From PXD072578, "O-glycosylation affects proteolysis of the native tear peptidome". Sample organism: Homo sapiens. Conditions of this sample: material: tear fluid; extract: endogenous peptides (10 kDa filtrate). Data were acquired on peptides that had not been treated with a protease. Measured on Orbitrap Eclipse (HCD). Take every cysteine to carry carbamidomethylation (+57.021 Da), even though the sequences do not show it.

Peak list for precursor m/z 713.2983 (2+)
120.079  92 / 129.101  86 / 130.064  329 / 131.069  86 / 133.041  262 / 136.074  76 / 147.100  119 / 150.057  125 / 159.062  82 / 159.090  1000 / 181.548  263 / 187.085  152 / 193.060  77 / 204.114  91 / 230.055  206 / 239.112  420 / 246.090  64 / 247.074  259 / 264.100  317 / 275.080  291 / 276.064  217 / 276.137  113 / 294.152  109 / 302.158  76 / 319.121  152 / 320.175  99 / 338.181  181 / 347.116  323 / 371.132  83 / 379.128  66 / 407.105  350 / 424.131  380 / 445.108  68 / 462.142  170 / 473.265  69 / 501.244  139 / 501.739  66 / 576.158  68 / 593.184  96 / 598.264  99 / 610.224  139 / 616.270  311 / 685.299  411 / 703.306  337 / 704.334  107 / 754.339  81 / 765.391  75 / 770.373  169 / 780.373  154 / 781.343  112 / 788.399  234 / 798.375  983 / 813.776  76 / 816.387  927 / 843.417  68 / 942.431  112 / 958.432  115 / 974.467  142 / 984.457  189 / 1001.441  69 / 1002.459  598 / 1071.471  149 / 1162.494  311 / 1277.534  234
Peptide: HTVYDSIWCNM, probability 99%
Modifications: only the fixed ones
Error: -2.3 ppm
Matched intensity: 66%
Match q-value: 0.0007
Source protein: Mammaglobin-B (SCGB2A1, O75556)
Position in protein: 82-92
Organism: Homo sapiens
Residues the ladder does not order: H1-T2
Fragment assignments: y1 at 150.057, y2 at 264.100, y3 at 424.131, b2 at 239.112, b3 at 338.181, b4 at 501.244, b5 at 616.270, b6 at 703.306, b7 at 816.387, b8 at 1002.459, b8++ at 501.739, b9 at 1162.494, y2-H2O at 246.090, y2-NH3 at 247.074, y3-NH3 at 407.105, y4-NH3 at 593.184, b3-H2O at 320.175, b5-H2O at 598.264, b6-H2O at 685.299, b7-H2O at 798.375, b8-H2O at 984.457, a8 at 974.467, int CN at 275.080, int WC-CO at 319.121, int WC at 347.116, Imm-C(cam) at 133.041, Imm-Y at 136.074, Imm-W at 159.090